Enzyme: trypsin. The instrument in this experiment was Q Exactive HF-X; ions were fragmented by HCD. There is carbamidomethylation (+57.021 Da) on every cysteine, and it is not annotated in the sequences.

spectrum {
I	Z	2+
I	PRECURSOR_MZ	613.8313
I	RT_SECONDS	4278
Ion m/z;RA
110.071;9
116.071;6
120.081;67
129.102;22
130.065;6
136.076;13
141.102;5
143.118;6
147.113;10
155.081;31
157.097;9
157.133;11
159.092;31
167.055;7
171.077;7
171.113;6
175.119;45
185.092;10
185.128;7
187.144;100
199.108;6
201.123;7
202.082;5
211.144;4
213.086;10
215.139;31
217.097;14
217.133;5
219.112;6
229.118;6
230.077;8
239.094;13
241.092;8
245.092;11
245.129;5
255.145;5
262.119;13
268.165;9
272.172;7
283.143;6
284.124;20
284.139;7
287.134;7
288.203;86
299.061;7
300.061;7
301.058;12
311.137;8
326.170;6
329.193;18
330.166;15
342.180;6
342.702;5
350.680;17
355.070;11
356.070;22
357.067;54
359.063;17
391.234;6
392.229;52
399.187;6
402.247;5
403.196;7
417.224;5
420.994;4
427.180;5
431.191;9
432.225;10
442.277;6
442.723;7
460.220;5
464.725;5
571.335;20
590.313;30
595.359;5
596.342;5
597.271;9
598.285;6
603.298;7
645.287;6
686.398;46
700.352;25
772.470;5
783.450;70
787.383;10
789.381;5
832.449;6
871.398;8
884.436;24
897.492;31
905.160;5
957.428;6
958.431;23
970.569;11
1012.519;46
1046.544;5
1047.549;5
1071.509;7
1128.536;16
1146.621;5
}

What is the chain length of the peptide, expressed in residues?
Residue count: 11.

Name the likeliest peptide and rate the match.
TLDNPPFLGPR, probability 0.99

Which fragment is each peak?
| m/z | ion |
|---|---|
| 175.119 | y1 |
| 272.172 | y2 |
| 329.193 | y3 |
| 442.277 | y4 |
| 686.398 | y6 |
| 783.450 | y7 |
| 392.229 | y7++ |
| 897.492 | y8 |
| 1012.519 | y9 |
| 215.139 | b2 |
| 330.166 | b3 |
| 255.145 | y2-NH3 |
| 427.180 | b4-NH3 |
| 187.144 | a2 |
| 268.165 | internal LGP |
| 342.180 | internal PPF |
| 120.081 | imm F |

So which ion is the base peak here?
The peak at m/z 187.144 is the ion a2, which here means the first 2 residues (TL), charge 1+, minus CO.

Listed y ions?
y1, y2, y3, y4, y6, y7, y8 and y9.

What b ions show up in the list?
b2 and b3.

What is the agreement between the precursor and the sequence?
Theory gives m/z 613.8300; the error is then +2.1 ppm.